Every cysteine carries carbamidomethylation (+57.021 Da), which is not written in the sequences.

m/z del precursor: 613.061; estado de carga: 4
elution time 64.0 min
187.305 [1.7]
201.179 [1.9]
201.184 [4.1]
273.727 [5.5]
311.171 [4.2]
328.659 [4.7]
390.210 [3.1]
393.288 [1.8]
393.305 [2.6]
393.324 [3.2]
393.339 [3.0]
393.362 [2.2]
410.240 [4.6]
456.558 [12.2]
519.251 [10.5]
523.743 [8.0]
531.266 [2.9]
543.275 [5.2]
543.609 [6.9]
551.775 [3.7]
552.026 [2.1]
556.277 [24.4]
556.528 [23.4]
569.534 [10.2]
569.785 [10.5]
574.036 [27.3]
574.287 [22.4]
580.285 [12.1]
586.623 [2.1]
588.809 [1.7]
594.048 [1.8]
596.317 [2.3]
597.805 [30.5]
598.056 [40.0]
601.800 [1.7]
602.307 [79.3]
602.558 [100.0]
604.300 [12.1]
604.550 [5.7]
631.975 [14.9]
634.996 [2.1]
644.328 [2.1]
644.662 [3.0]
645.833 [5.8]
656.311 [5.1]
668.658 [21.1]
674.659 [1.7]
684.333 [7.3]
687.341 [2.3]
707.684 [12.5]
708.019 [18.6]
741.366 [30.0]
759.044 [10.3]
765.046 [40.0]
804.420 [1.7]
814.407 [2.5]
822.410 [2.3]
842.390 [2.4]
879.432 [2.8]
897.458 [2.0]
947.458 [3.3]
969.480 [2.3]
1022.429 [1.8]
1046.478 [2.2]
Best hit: [+43.0058]-IATVQHEFLHALGFWHEQSR
Estimated confidence: 80%
Other possibilities: none
Precursor neutral mass: 2448.215 Da
Explained peaks:
m/z 390.210: y3+
m/z 519.251: y4+
m/z 656.311: y5+
m/z 328.659: y5++
m/z 842.390: y6+
m/z 1046.478: y8+
m/z 523.743: y8++
m/z 580.285: y9++
m/z 684.333: y11++
m/z 456.558: y11+++
m/z 814.407: y13++
m/z 543.275: y13+++
m/z 947.458: y15++
m/z 631.975: y15+++
m/z 674.659: y16+++
m/z 707.684: y17+++
m/z 741.366: y18+++
m/z 556.277: y18++++
m/z 765.046: y19+++
m/z 574.036: y19++++
m/z 822.410: b7+
m/z 969.480: b8+
m/z 645.833: b11++
m/z 804.420: b14++
m/z 897.458: b15++
m/z 644.328: b16+++
m/z 687.341: b17+++
m/z 759.044: b19+++
m/z 311.171: b3-H2O+
m/z 410.240: b4-H2O+
m/z 601.800: b10-NH3++
m/z 543.609: y13+++ 13C
m/z 556.528: y18++++ 13C
m/z 574.287: y19++++ 13C
m/z 644.662: b16+++ 13C
m/z 708.019: y17+++ 13C

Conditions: Material from Mus musculus was analysed. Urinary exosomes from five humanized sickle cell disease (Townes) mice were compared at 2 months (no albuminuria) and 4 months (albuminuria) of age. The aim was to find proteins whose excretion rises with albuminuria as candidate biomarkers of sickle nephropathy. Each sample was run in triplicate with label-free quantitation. Recorded for this sample: genotype: humanized sickle cell disease (Townes); material: urinary exosomes. Digest: trypsin. Mass spectrometer LTQ Orbitrap, fragmentation CID.